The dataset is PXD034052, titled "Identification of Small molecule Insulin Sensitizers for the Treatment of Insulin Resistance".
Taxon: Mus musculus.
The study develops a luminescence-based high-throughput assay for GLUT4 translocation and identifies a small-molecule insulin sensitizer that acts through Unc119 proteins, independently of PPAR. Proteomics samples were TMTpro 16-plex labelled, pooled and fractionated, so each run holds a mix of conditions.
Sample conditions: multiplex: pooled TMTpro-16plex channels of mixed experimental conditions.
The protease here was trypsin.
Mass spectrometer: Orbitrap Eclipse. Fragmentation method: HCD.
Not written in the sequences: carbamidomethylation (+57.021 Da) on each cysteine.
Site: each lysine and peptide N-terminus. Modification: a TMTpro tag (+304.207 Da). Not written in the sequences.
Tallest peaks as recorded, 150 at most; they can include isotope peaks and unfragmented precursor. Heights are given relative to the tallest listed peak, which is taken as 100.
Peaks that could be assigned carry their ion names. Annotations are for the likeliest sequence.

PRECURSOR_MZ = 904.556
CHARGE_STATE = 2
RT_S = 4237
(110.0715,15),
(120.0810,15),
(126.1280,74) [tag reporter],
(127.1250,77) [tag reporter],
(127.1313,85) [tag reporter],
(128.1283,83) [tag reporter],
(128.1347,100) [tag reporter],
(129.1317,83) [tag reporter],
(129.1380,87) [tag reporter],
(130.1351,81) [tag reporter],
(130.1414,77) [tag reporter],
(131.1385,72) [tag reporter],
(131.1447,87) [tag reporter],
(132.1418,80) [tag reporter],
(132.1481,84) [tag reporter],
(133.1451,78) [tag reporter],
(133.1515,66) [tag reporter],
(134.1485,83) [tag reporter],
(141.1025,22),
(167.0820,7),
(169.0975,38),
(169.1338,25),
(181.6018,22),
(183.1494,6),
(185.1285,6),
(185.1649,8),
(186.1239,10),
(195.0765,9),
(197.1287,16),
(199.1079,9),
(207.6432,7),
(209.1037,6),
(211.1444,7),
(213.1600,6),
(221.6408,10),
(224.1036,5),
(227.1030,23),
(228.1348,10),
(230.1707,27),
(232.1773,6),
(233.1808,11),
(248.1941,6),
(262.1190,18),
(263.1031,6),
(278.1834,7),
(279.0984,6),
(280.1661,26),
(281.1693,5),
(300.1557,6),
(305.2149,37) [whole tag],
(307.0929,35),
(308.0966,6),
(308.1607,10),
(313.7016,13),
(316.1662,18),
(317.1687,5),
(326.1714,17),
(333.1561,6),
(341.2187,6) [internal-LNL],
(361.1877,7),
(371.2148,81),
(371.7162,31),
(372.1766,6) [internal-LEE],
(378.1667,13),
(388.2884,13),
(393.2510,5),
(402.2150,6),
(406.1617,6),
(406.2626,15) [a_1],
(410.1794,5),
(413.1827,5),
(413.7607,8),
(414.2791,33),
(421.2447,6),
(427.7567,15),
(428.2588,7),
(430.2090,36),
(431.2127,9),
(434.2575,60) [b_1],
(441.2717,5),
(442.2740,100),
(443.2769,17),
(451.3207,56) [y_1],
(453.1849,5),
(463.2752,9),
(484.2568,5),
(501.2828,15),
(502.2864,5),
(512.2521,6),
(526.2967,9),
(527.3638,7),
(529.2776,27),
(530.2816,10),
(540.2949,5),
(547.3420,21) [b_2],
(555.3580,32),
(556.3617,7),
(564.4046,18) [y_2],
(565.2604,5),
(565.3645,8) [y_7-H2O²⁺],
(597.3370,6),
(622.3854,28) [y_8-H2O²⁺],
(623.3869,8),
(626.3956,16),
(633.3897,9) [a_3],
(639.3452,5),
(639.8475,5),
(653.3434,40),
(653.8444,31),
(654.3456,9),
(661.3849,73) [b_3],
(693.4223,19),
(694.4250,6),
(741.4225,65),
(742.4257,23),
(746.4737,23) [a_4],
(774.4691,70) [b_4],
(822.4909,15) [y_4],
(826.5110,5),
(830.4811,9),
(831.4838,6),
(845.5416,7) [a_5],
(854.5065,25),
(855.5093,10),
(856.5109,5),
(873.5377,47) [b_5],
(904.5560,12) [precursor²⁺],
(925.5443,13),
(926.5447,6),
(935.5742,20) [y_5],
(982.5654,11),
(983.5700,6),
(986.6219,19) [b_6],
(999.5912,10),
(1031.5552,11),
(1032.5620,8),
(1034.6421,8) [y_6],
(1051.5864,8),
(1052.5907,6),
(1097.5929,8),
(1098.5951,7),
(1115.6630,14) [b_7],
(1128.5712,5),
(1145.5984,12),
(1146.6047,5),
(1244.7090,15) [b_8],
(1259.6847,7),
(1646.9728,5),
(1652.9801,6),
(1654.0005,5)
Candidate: ELNLVLEEIK
Confidence: 99%
Molecular formula: C70[13C]14H144N14[15N]4O24; Calculated mass: 1807.0952 Da; Matched intensity: 56%; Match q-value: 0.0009; Protein: Alpha-1,3-mannosyl-glycoprotein 4-beta-N-acetylglucosaminyltransferase B (Mgat4b, Q812F8); Protein positions: 63-72; Protein's organism: Mus musculus; Observed mass: 1807.097 Da; Stretches of unproven order: none